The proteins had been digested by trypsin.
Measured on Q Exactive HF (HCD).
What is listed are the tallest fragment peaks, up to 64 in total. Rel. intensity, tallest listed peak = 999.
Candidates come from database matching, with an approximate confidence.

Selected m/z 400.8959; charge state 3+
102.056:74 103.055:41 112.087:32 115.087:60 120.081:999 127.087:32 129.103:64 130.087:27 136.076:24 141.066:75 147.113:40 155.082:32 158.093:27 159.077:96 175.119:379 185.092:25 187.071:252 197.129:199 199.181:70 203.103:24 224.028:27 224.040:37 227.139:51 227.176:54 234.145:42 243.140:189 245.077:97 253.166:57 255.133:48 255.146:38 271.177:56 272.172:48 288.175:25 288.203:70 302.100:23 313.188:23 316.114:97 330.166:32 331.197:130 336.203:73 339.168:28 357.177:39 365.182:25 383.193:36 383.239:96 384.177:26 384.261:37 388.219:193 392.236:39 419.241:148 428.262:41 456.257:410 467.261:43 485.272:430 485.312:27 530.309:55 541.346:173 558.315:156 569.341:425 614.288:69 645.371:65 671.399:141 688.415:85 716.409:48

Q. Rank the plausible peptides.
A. RIGELFPGPSK [99%]

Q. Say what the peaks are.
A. 120.08 immonium F; 485.27 y(5); 569.34 b(5); 456.26 b(4); 187.07 int(GE); 388.22 y(4); 243.14 y(5)++; 541.35 a(5); 331.20 y(3); 159.08 int(GE-CO); 688.42 a(6); 102.06 immonium E; 129.10 y(1)-H2O; 253.17 b(2)-NH3; 716.41 b(6); 467.26 y(5)-H2O; 234.15 y(2); 428.26 a(4); 147.11 y(1); 112.09 immonium R-NH3; 155.08 int(PG); 127.09 b(2)-NH3++; 339.17 int(PGPS); 130.09 y(1)-NH3; 185.09 int(PS); 313.19 y(3)-H2O

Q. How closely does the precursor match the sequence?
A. The m/z should be 400.8960 in theory, so the error is -0.3 ppm.

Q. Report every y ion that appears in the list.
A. y1, y2, y3, y4 and y5.

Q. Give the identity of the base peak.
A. m/z 120.081 is due to immonium F, that is, the immonium ion of phenylalanine.